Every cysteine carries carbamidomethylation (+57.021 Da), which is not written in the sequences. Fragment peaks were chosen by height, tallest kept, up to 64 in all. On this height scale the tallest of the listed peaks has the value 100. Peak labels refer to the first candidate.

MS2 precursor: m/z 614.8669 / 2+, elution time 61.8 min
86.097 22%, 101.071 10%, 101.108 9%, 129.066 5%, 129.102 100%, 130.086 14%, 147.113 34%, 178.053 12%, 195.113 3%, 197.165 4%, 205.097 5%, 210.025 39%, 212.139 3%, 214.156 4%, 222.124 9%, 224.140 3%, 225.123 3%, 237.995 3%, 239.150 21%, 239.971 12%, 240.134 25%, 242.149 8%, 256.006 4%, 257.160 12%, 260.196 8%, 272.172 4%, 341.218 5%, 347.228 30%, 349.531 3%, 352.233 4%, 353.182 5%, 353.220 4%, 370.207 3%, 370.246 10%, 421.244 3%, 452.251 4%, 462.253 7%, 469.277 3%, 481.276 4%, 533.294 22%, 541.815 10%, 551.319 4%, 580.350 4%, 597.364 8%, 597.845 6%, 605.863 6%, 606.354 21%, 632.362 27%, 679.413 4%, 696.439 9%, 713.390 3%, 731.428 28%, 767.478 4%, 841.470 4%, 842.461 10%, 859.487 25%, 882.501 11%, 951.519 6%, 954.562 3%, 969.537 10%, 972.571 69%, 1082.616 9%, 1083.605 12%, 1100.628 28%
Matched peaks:
y1-H2O 129.10
y9 972.57
y1 147.11
y3 347.23
y10 1100.63
y7 731.43
y6 632.36
b2-NH3 240.13
y8 859.49
y5 533.29
L/I immonium 86.10
precursor-NH3^2+ 606.35
b2-H2O 239.15
y1-NH3 130.09
y10-NH3 1083.61
b2 257.16
b8 882.50
b10^2+ 541.82
y8-NH3 842.46
Q immonium 101.07
b9 969.54
b3 370.25
a1 101.11
b10 1082.62
b6 696.44
int. QL 242.15
b5 597.36
y2 260.20
y4 462.25
b9-H2O 951.52
precursor-H2O^2+ 605.86
int. LQV 341.22
b4-NH3 481.28
y8-H2O 841.47
int. QL-CO 214.16
b5-NH3 580.35
b3-NH3 353.22
b3-H2O 352.23
b6-NH3 679.41
b7 767.48
y9-H2O 954.56
int. QLQ 370.21
int. QLQV 469.28
y8-H2O^2+ 421.24
Likeliest peptide: KQLQVVADSLK (99%)
PTMs: none; Error: +0.5 ppm; Share of listed intensity explained: 83%; Backbone bonds with an ion: 10 of 10; Precursor neutral mass: 1227.719 Da

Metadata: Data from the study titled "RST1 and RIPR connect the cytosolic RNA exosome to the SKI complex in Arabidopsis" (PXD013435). The analysed material came from Arabidopsis thaliana. Flower buds lysed in Tris/NaCl/Triton buffer; anti-GFP (or anti-HA control) magnetic microbead IP on MACS columns; on-bead elution, trypsin digestion; nanoLC-MS/MS on EASY-nLC 1000 with Q Exactive Plus. Experimental condition: strain: Col-0; material: flower buds. Cleaved with trypsin.